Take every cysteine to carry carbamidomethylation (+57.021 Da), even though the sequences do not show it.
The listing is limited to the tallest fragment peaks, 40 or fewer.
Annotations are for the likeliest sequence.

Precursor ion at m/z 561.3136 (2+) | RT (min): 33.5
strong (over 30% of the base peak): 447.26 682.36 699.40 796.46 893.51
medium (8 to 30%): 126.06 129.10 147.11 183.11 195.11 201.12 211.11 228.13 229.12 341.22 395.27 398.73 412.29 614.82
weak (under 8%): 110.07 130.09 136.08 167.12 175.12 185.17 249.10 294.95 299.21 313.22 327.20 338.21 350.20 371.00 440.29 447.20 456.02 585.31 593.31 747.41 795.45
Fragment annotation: {"147.11": "y1 +K", "699.40": "y7", "350.20": "y7^2", "796.46": "y8 +P", "398.73": "y8^2", "893.51": "y9 +P", "447.26": "y9^2", "229.12": "b2 +LN(+0.98)", "129.10": "y1-H2O", "130.09": "y1-NH3", "211.11": "b2-H2O", "201.12": "a2", "167.12": "internal PP-CO", "195.11": "internal PP", "327.20": "internal ALAA"}
Best candidate: LN(+0.98)PPPEALAAK
Assignment confidence: highly likely
Could also be: n/a
PTMs: deamidation on N2
Formula: C51H84N12O16
Error: -0.2 ppm
Share of listed intensity explained: 59%
Bond coverage: 4 of 10
Source protein: Secretoglobin family 1D member 4 (SCGB1D4, Q6XE38)
Position in protein: 49-59
Taxon: Homo sapiens
Precursor neutral mass: 1120.613 Da
Stretches of unproven order: L1-N2, P5-A10

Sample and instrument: Taxon: Homo sapiens. Protease: trypsin. Fragmentation technique: HCD.